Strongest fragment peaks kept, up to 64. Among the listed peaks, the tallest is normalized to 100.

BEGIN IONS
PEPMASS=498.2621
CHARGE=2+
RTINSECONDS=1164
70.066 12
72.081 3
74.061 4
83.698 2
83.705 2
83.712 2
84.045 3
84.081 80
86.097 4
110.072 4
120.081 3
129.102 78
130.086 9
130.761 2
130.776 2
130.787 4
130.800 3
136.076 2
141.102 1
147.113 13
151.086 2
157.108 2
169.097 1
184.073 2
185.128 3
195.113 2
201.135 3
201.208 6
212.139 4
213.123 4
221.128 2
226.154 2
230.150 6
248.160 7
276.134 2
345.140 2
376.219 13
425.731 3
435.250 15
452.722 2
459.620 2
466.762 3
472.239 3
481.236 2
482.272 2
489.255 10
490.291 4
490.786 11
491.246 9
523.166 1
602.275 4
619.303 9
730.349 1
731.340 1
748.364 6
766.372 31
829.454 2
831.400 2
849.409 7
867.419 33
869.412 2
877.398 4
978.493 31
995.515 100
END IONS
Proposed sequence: KTFQDGATK (prob. 0.99)
Modifications: none
Precursor mass error: +1.3 ppm
Intensity explained: 74%
Residues whose order the peaks leave open: G6-A7
Ion assignments: 74.06 imm. T; 84.05 imm. Q-NH3; 84.08 imm. K-NH3; 120.08 imm. F; 129.10 y(1)-H2O; 130.09 y(1)-NH3; 147.11 y(1); 212.14 b(2)-H2O; 213.12 b(2)-NH3; 230.15 b(2); 248.16 y(2); 345.14 int(DGAT); 376.22 y(4); 489.26 precursor-H2O++; 491.25 y(5); 602.28 y(6)-NH3; 619.30 y(6); 730.35 b(7)-H2O; 731.34 b(7)-NH3; 748.36 b(7); 766.37 y(7); 831.40 b(8)-H2O; 849.41 b(8); 867.42 y(8); 995.52 precursor

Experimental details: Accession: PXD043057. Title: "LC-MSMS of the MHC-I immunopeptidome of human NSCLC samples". The sample derives from Homo sapiens. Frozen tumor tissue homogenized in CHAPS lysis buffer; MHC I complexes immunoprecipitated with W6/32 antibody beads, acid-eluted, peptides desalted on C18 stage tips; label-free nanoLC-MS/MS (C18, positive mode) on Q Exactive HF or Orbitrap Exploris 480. Sample conditions: material: lung tumor tissue; clinical group: non-small cell lung carcinoma; extract: MHC class I immunoprecipitation (W6/32), eluted peptides. Keep in mind that nobody digested this sample with a protease before measuring it.